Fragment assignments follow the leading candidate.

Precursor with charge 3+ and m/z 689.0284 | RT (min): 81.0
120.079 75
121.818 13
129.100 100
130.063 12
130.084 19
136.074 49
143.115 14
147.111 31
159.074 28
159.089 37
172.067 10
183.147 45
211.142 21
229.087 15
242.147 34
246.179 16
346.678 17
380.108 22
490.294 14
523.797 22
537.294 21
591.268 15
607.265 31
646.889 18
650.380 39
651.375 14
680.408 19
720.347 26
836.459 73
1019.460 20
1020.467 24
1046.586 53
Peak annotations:
y1+	147.111
y2+	246.179
y4+	537.294
y5+	650.380
y6+	836.459
y8+	1046.586
y8++	523.797
b5+	607.265
b6+	720.347
b9+	1019.460
y1-H2O+	129.100
y1-NH3+	130.084
a2+	159.074
int. PL-CO	183.147
int. PL	211.142
int. LQ	242.147
imm Y	136.074
imm W	159.089
b9+ iso1	1020.467
Assignment: DAKEYLQGNPLWLQYVK, 99%
Formula: C97H145N23O27 | Precursor error: -2.3 ppm | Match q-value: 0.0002

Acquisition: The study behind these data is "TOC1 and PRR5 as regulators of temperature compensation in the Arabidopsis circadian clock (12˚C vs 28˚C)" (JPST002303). The sample derives from Arabidopsis thaliana. Proteins were subjected to digestion with trypsin. Setup: Orbitrap Exploris 480, HCD.